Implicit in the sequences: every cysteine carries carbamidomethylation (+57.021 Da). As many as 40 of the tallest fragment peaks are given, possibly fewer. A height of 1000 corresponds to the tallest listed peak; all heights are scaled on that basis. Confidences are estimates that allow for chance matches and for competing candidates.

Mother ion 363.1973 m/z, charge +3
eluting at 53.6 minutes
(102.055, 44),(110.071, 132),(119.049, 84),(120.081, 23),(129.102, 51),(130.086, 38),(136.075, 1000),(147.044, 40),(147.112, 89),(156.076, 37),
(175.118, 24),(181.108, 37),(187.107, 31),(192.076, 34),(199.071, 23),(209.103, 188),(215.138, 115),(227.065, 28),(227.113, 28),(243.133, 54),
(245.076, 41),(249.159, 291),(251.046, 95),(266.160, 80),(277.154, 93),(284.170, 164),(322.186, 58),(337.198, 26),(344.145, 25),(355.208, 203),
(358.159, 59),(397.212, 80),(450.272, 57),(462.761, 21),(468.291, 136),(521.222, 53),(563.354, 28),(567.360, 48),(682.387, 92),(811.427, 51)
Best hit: YLEDVLAHK
P(correct): 99%
Mods: none; Formula: C50H78N12O15; Monoisotopic mass: 1086.5710 Da; Error: -0.8 ppm; Bond coverage: 8 of 8; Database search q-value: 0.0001; Organism: Marchantia polymorpha; Measured neutral mass: 1086.570 Da; Order taken from the database: none
Peak identities: immonium Y = 136.075; a2 = 249.159; y3 = 355.208; internal AH = 209.103; y2 = 284.170; y4 = 468.291; immonium H = 110.071; internal LE-CO = 215.138; b2 = 277.154; y6 = 682.387; y1 = 147.112; y2-H2O = 266.160; y7-H2O 2+ = 397.212; internal LED = 358.159; internal LAH = 322.186; internal LE = 243.133; b4 = 521.222; y7 = 811.427; y1-H2O = 129.102; y5 = 567.360; immonium E = 102.055; internal ED = 245.076; y1-NH3 = 130.086; internal AH-CO = 181.108; internal ED-H2O = 227.065; y3-H2O = 337.198; internal EDV = 344.145; y8 2+ = 462.761

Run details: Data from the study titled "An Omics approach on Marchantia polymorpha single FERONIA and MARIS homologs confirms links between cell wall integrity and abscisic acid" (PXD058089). Species: Marchantia polymorpha. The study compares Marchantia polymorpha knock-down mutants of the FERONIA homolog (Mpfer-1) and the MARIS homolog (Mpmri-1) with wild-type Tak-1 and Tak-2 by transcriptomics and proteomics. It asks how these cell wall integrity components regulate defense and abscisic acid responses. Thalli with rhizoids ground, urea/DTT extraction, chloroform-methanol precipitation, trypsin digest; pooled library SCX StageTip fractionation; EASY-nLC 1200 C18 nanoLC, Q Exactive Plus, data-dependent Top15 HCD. The sample: run type: fraction series; material: thallus with rhizoids; pooled conditions: Tak-1, Tak-2, Mpfer-1, Mpmri-1; extract: strong cation exchange fractionation; fraction: SCX fraction 7. Cleaved with trypsin. The measurements used Q Exactive Plus as the mass spectrometer and HCD for fragmentation.